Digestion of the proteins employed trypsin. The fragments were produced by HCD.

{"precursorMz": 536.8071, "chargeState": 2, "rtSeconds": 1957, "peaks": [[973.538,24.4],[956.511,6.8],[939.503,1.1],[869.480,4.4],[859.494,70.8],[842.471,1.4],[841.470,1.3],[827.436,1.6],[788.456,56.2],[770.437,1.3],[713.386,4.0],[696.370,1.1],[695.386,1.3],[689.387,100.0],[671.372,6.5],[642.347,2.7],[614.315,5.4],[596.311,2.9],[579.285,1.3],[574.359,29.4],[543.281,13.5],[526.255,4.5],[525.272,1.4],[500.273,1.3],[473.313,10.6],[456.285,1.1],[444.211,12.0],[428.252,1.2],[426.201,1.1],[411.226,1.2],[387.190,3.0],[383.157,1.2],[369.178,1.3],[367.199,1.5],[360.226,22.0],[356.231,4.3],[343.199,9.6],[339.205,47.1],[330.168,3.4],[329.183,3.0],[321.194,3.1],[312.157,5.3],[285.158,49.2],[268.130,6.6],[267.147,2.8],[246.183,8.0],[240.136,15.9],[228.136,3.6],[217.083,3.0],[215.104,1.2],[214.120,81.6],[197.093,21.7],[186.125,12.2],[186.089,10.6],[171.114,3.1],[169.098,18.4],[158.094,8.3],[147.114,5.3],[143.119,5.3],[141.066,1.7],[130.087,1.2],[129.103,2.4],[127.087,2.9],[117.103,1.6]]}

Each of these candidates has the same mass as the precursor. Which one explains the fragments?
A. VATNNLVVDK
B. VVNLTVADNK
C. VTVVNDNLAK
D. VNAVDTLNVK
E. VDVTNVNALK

Selected: D, VNAVDTLNVK.

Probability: 0.99
Fragment annotation:
129.103 → y1-H2O
130.087 → y1-NH3
143.119 → internal-AV-CO
147.114 → y1
158.094 → internal-NA-CO
171.114 → internal-AV
186.089 → internal-NA
186.125 → a2
197.093 → b2-NH3
214.120 → b2
215.104 → internal-VD
217.083 → internal-DT
228.136 → internal-LN
246.183 → y2
267.147 → b3-H2O
268.130 → b3-NH3
285.158 → b3
312.157 → internal-DTL-H2O
329.183 → internal-TLN
330.168 → internal-DTL
343.199 → y3-NH3
360.226 → y3
367.199 → b4-NH3
387.190 → internal-AVDT
428.252 → internal-TLNV
444.211 → internal-DTLN
456.285 → y4-NH3
473.313 → y4
574.359 → y5
671.372 → y6-H2O
689.387 → y6
713.386 → b7
788.456 → y7
827.436 → b8
842.471 → y8-NH3
859.494 → y8
956.511 → y9-NH3
973.538 → y9